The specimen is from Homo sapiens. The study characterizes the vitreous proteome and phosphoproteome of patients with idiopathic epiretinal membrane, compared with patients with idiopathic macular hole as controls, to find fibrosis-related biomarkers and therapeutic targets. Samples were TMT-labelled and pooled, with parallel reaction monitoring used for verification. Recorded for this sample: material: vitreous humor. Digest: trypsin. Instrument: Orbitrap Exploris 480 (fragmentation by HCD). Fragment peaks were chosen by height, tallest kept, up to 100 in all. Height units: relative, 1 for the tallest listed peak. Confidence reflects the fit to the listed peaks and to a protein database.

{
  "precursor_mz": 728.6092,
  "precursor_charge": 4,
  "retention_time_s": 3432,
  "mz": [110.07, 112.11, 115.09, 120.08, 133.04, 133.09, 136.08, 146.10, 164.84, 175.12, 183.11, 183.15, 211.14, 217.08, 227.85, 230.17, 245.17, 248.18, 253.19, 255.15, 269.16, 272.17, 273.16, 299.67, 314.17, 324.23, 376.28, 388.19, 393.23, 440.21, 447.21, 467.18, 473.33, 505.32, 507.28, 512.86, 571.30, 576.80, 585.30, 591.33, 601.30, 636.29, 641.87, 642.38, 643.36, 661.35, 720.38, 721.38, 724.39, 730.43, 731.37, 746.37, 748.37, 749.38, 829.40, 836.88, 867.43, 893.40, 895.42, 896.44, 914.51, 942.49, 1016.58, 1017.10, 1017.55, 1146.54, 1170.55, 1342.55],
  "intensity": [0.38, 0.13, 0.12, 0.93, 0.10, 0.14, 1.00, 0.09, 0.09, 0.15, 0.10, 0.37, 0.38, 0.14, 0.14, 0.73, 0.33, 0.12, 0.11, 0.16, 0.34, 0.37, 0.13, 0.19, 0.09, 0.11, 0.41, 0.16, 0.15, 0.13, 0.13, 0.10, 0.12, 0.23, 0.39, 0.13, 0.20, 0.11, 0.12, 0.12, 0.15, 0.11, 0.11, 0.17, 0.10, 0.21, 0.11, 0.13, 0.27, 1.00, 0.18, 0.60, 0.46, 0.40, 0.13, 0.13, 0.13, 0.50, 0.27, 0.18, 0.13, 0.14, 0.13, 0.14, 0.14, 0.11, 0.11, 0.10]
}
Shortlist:
1) (+229.16)-YNPGSYSTAIPLLC(+57.02)SYFFEAEPR, 0.90
Elemental formula: C132[13C]4H196N29[15N]O39S
Calculated monoisotopic mass: 2910.4101 Da
Mass error: -0.8 ppm
Share of listed intensity explained: 34%
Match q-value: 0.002
From protein: Retinol-binding protein 3 (RBP3, P10745)
Interpreted peaks: 120.08 F immonium; 133.04 C(cam) immonium; 136.08 Y immonium; 175.12 y1+; 230.17 tag ion; 255.15 y2-NH3+; 272.17 y2+; 393.23 b1+; 507.28 b2+; 601.30 y5+; 661.35 b4+; 731.37 b5-NH3+; 748.37 b5+; 895.42 y7+; 1170.55 b9+